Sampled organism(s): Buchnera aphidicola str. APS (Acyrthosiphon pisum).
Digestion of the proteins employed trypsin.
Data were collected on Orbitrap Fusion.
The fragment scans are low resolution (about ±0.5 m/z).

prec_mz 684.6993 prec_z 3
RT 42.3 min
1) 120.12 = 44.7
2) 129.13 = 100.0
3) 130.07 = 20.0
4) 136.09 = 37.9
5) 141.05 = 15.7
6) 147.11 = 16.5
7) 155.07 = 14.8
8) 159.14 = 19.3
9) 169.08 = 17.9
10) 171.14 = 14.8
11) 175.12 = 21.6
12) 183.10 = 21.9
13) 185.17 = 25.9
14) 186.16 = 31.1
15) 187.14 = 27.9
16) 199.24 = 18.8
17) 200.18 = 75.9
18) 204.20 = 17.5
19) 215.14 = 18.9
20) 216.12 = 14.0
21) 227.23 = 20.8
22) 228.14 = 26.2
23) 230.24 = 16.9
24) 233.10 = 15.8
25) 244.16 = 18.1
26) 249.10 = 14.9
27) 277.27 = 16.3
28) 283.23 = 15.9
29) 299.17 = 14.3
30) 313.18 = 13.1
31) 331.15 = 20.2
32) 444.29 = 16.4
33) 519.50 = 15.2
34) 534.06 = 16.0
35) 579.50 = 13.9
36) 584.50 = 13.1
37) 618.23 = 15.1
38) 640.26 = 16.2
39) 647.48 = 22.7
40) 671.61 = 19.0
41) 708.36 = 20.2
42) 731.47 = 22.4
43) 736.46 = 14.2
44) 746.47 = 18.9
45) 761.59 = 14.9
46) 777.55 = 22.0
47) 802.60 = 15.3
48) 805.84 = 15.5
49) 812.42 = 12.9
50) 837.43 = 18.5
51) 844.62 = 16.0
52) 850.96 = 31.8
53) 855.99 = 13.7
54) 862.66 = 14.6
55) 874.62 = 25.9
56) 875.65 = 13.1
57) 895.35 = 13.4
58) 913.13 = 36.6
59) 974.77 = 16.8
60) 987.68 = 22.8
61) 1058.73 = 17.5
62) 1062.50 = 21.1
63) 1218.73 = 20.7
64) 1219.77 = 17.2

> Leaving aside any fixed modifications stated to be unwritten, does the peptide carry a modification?
Yes. Modification(s): carbamidomethylation on C8.

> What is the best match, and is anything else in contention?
{"NINTDLYC(cam)AIQVTTGIKK": "99%"}

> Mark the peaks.
  129.13 y1-H2O
  200.18 a2
  136.09 immonium Y
  913.13 y16^2
  228.14 b2
  874.62 y8
  987.68 y9
  647.48 y6
  1218.73 y11
  746.47 y7
  1058.73 y10
  1219.77 y11 isotope
  147.11 y1
  805.84 y14^2
  855.99 y15^2
  875.65 y8 isotope

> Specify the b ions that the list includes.
b2.

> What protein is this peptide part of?
Large ribosomal subunit protein uL3 (rplC, P57591), residues 39 to 56.